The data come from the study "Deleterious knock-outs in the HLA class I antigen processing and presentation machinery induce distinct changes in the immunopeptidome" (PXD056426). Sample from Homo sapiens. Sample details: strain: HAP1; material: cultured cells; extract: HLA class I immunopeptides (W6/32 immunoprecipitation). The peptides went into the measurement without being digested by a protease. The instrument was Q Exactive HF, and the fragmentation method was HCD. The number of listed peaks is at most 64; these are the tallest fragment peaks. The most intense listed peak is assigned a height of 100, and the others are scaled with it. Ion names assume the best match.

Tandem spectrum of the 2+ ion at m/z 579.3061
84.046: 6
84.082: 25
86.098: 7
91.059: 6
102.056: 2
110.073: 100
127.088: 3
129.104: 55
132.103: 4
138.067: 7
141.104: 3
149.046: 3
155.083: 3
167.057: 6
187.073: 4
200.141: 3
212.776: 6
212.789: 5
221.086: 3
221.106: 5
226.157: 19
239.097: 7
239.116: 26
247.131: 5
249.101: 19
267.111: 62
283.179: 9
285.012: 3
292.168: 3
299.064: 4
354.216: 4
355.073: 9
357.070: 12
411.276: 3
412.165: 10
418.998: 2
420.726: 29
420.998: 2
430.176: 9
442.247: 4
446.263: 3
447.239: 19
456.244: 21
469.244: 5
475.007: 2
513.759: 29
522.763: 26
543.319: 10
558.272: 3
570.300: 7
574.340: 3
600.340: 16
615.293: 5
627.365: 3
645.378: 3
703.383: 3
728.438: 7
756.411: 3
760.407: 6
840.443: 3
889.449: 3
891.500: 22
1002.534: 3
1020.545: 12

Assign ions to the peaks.
132.103 → y1
247.131 → y2
446.263 → y4
543.319 → y5
600.340 → y6
728.438 → y7
891.500 → y8
1020.545 → y9
267.111 → b2
430.176 → b3
558.272 → b4
615.293 → b5
840.443 → b7
420.726 → b7 2+
456.244 → b8 2+
513.759 → b9 2+
1002.534 → y9-H2O
249.101 → b2-H2O
412.165 → b3-H2O
447.239 → b8-H2O 2+
239.116 → a2
570.300 → precursor-H2O 2+
127.088 → int. GP-CO
155.083 → int. GP
187.073 → int. AD
200.141 → int. KA
226.157 → int. PK
283.179 → int. KGP
292.168 → int. YK
354.216 → int. GPKA
411.276 → int. KGPK
84.046 → E-H2O immonium
84.082 → K-NH3 immonium
86.098 → L/I immonium
102.056 → E immonium
110.073 → H immonium

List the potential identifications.
HEYKGPKADL, firm, 99%

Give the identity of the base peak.
Assignment for m/z 110.073: H immonium, i.e. the immonium ion of histidine.

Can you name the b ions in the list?
b2, b3, b4, b5, b7, b8 and b9.

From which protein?
Translocation protein SEC62 (SEC62, Q99442), residues 284 to 293.